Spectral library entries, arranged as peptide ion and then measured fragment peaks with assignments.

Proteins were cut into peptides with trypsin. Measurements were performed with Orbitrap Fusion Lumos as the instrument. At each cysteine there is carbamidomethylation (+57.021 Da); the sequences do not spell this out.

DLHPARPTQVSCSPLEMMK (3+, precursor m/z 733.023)
104.0528/11 immonium M
110.0712/100 immonium H
129.1021/13 y1-H2O
130.0861/10 y1-NH3
133.0429/11 immonium C(cam)
147.1127/21 y1
175.1187/12
183.1486/6 int PL-CO
201.1232/14 a2
211.1436/7 int PL
216.0977/5
246.1266/58
251.1499/7 int LH
274.1217/20
278.1510/26 y2
322.1869/5
325.1975/8 int PAR
340.1857/15 int PLE
348.1660/26 b3-H2O
357.1585/7
366.1766/41 b3
375.1676/15
389.2499/25
409.1935/19 y3
489.2111/5 y8-H2O++
504.2791/6
538.2354/10 y4
591.2820/6
635.3078/6
651.3517/8
657.3145/7
692.3388/60
722.4312/7
748.3729/13 y6
750.4269/8
829.3975/54
835.4066/6 y7
837.4550/5
941.4319/10
947.4817/6
976.4652/24 y17-NH3++
993.5113/5
1016.5271/6 b9
1056.5188/8
1066.5090/13
1082.4674/8 y9
1084.5193/25
1090.5093/21
1173.5306/11
1191.5555/46
1221.5778/8
1266.6616/10
1294.6572/17
1358.6814/7
1395.7097/7
1423.6989/35
1429.6313/6
1431.6873/18 b13-H2O
1447.6456/20
1449.6853/19 b13
1464.6719/25
1560.7574/7
1659.7981/19
1831.8828/90 y16
Probability correct: 99%

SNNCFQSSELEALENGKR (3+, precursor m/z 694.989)
102.0547/12 immonium E
110.0708/15
115.0500/13
120.0805/26 immonium F
129.1019/16
132.0765/12
136.0754/55
157.0603/15
171.0759/14
175.1185/39 y1
183.1490/19
185.1644/17
199.0709/61
202.0820/39 b2
211.1436/13
219.1121/29
258.1076/18
266.1609/20
267.1152/23
270.1444/35
275.0809/15
298.1384/23
299.0985/22 b3-NH3
316.1242/14 b3
355.1597/23
409.2300/56
462.2497/100
470.1663/13
474.2773/30 y4
522.3127/15
528.2167/22
594.3569/27
603.3211/44 y5
666.8405/26 y12++
667.3522/16
716.4012/37 y6
717.3857/18
721.8647/19 y13-H2O++
787.4426/83 y7
821.8975/18
826.4396/14
854.4172/18
860.5101/17
861.5145/61
862.5114/78
916.4818/99 y8
923.4918/99
952.4197/26
1029.5709/37 y9
1091.5841/73
1133.6326/29
1158.6073/21 y10
1218.5858/52
1245.6403/13 y11
1311.6740/40
1314.6674/17 y12-H2O
1332.6672/53 y12
1443.7073/32 y13-NH3
1460.7310/26 y13
1607.8031/22 y14
1641.7595/21
1739.8187/42
1741.7871/15
1767.8341/14 y15
Probability correct: 99%

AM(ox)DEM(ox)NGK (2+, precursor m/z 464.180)
127.0861/12
129.1019/9 y1-H2O
132.8279/2
138.0547/100
147.1128/4 y1
155.0808/19 b2-CH4SO
199.0717/3
202.0534/13
204.1329/14 y2
219.0794/10 b2
256.1299/3
263.0694/4
270.1065/5 b3-CH4SO
283.1387/3
285.2915/3
301.1522/4 y3-NH3
318.1763/14 y3
324.9244/10
328.1118/4
333.6181/3
334.1040/3 b3
342.1357/3
343.1436/3
364.6622/9
384.1892/4
391.6687/9
392.1126/4 int M(ox)DE
401.2147/7 y4-CH4SO
403.8539/4
404.8589/6
420.1522/4 y7-NH3++
428.6566/6 y7++
512.2455/5
530.2561/5 y5-CH4SO
546.1842/3 b5-CH4SO
576.2374/6 y5-H2O
594.2509/12 y5
627.2732/4
628.2561/7
645.2819/49 y6-CH4SO
692.2512/5 y6-NH3
709.2800/62 y6
719.2725/4
721.3339/3
792.3152/28 y7-CH4SO
799.3546/38
845.3396/8
863.3517/36
Probability correct: 99%

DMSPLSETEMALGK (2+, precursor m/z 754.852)
110.0713/7
129.1023/7 y1-H2O
147.1128/7 y1
157.0971/11 int SP-CO
157.1335/5 int AL-CO
171.0764/29
175.1190/6
183.1492/51 int PL-CO
185.0920/14 int SP
185.1282/4 int AL
186.1234/5 y2-H2O
204.1342/34 y2
211.1441/23 int PL
219.0797/84 a2
247.0746/46 b2
280.1655/14 int SPL-H2O
298.1757/17 int SPL
300.1561/4
316.0960/8 b3-H2O
317.2181/24 y3
334.1062/14 b3
388.2552/21 y4
409.2077/5
413.1474/4 b4-H2O
427.2188/8 int PLSE
429.1609/4
433.1748/6 int TEMA
469.2574/4
510.2553/4
519.2960/18 y5
528.2619/5
560.1972/4
579.2957/12 y11-H2O++
631.2345/9
639.2989/5
643.3194/6
648.3392/10 y6
649.2451/10
657.3076/8 int PLSETE
671.3149/7
725.3728/21
744.3282/8
749.3864/27 y7
762.3344/7
788.3497/6
838.4580/27
841.3763/6
859.3860/8
860.4024/5
878.4292/21 y8
947.4498/10 y9-H2O
965.4604/100 y9
972.4702/4
975.5159/38
1078.5454/31 y10
1122.5859/6
1175.5981/85 y11
1192.6132/7
1209.6161/9
1244.6182/7 y12-H2O
1262.6311/16 y12
1324.6392/11
1395.6802/8
1508.7645/17
Probability correct: 99%

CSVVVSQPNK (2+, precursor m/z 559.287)
110.0709/4
120.0798/4
129.0656/4
129.1020/46 y1-H2O
130.0854/3 y1-NH3
133.0422/12 a1
136.8696/2
147.1125/4 y1
157.0603/6
175.0533/3
175.1189/11
178.1894/6
183.1473/6
199.1423/4 int VV
204.7120/3
211.1438/7
212.1019/6 int PN
212.1388/4
216.1001/5
220.0747/20 a2
230.0585/12 b2-H2O
230.1500/10
239.1150/7
241.1136/3
248.0689/26 b2
261.1534/5 y2
291.1557/4
301.1313/5
310.1394/6
329.1269/29 b3-H2O
341.1795/5 y3-NH3
341.2203/4
347.1369/31 b3
358.2072/65 y3
367.2310/5
369.2241/59
414.2338/5 int VVSQ
428.2009/5 b4-H2O
446.2066/6 b4
469.2396/5 y4-NH3
476.4169/3
573.2939/16 y5
581.3066/4
612.3007/5
672.3661/36 y6
678.3560/100
687.3137/4
717.3896/10
771.4351/49 y7
870.5051/23 y8
888.4911/52
957.5312/5 y9
1056.8208/4
Probability correct: 99%

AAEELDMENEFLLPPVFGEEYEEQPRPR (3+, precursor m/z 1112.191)
115.0865/3 a2
143.0814/4 b2
197.1283/1 int PV
201.0867/2 int AE
241.0815/2 int EE-H2O
244.0925/2 int EN
259.0919/5 int EE
261.1592/2 int FL
272.1238/4 b3
272.1716/3 y2
294.1808/2 int PPV
330.1290/3 int AEE
354.1651/2 int EEL-H2O
372.1792/2 int EEL
373.1325/2 int ENE
391.1599/4 int NEF
401.1666/5 b4
441.2520/2 int PPVF
469.1954/2
487.2053/1 int EELD
503.1719/2
508.2987/1 y4-NH3
514.2504/1 b5
525.3238/2 y4
611.2665/1 b6-H2O
619.1990/1
627.3187/2
629.2766/3 b6
653.3840/3 y5
756.3558/1
760.3211/1 b7
782.4280/3 y6
906.4430/1 y15-H2O++
1048.4686/1
1074.5338/4 y8
1203.5823/2 y9
1225.0947/1
1372.6166/2 y11-NH3
1389.6405/5 y11
1519.6899/2 y12-NH3
1536.7065/6 y12
1536.7202/2
1673.7821/4
1673.7965/1
1715.8114/2 y14-NH3
1732.8258/14 y14
1769.8525/2
1787.8593/4
1812.8567/22 y15-NH3
1829.8785/100 y15
1829.9001/2
1831.8564/1
1942.9655/17 y16
2056.0476/10 y17
2203.1167/17 y18
2315.1243/2 y19-NH3
2332.1536/5 y19
2429.1648/2 y20-NH3
2446.2026/11 y20
2557.2302/4 y21-H2O
2575.2363/10 y21
2707.2874/8
2821.3091/11 y23
2934.3982/3 y24
Probability correct: 99%